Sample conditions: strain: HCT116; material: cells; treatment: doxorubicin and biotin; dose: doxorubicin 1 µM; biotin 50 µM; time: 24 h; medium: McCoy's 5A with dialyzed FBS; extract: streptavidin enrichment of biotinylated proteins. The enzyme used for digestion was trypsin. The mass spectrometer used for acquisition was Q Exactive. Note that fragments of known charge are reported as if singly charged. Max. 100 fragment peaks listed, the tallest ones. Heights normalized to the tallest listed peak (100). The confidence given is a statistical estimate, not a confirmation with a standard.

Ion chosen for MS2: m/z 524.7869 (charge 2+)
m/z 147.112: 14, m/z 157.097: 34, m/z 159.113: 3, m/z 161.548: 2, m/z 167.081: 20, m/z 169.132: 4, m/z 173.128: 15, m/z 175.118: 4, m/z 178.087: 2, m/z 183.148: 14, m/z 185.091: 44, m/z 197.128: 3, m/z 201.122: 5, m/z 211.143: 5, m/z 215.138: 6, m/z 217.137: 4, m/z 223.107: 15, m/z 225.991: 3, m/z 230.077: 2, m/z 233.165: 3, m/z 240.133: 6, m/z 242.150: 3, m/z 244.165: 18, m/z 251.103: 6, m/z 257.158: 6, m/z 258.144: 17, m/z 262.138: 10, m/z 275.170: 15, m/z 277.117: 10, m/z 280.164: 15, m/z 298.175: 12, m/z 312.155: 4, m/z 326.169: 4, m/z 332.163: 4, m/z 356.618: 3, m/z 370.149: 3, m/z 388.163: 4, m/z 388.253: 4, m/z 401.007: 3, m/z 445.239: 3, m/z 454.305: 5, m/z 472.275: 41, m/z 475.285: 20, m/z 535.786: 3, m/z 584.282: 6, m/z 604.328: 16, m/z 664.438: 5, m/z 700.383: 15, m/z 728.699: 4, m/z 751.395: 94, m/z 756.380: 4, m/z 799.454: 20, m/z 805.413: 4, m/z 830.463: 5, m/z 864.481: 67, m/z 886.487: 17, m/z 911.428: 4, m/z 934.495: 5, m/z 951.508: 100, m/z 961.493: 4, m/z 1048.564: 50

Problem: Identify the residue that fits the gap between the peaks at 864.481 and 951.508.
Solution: The spacing comes out at 87.027. That corresponds to serine (S), residue mass 87.032.

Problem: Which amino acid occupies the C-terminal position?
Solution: It is lysine (K).

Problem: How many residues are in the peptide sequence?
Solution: Residue count: 9.

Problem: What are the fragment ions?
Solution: 147.112 [y1], 157.097 [a2], 167.081 [b2-18], 173.128 [internal SI-28], 185.091 [b2], 201.122 [internal SI], 242.150 [internal LQ], 257.158 [y2-18], 258.144 [y2-17], 275.170 [y2], 277.117 [internal FE], 280.164 [b3-18], 298.175 [b3], 388.253 [y3], 445.239 [b4], 475.285 [y4], 604.328 [y5], 751.395 [y6], 864.481 [y7], 951.508 [y8], 1048.564 [precursor]

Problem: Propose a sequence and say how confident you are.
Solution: PSIFESLQK
Confidence in the match: 99%
Competing matches: nothing close

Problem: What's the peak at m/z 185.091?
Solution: The identity of the m/z 185.091 peak is b2: the first 2 residues (PS), charge 1+.

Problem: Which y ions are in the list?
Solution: y1, y2, y3, y4, y5, y6, y7 and y8.

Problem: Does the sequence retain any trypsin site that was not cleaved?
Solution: Count: 0.

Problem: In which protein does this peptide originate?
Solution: RuvB-like 1 (RUVBL1, Q9Y265), residues 174 to 182.